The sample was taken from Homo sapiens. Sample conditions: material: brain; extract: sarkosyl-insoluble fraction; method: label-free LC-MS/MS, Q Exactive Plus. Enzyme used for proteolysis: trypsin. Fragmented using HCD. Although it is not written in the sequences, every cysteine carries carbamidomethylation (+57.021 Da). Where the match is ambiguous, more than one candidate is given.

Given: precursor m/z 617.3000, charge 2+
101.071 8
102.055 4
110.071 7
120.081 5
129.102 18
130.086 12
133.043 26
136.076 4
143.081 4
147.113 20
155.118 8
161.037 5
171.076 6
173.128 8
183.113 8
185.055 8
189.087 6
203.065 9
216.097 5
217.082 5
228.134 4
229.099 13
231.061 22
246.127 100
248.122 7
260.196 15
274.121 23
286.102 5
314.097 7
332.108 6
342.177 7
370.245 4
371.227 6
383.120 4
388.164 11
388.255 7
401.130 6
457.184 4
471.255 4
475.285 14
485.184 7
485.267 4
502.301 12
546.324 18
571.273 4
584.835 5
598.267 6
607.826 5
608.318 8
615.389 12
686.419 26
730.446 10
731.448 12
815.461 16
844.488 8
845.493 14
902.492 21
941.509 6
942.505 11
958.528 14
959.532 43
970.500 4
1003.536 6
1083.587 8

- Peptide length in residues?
  Peptide length = 11 residues.

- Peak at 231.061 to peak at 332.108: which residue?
  The match is threonine (T): gap 101.047, residue mass 101.048.

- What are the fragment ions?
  {"y1+": 147.113, "y2+": 260.196, "y3+": 388.255, "y4+": 502.301, "y6+": 686.419, "y7+": 815.461, "y8+": 902.492, "y9+": 1003.536, "b2+": 231.061, "b3+": 332.108, "y1-H2O+": 129.102, "y1-NH3+": 130.086, "y3-H2O+": 370.245, "y3-NH3+": 371.227, "y4-NH3+": 485.267, "b3-H2O+": 314.097, "b4-H2O+": 401.130, "a2+": 203.065, "imm. Q": 101.071, "imm. E": 102.055}

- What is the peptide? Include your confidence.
  DDTSEALNQLK
Conf.: 99%

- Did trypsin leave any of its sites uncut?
  No.

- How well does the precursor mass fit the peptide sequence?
  The computed m/z is 617.3015; the error is therefore -2.4 ppm.

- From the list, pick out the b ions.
  b2 and b3.

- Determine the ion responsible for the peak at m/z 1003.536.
  The identity of the m/z 1003.536 peak is y9+: the last 9 residues (TSEALNQLK), charge 1+.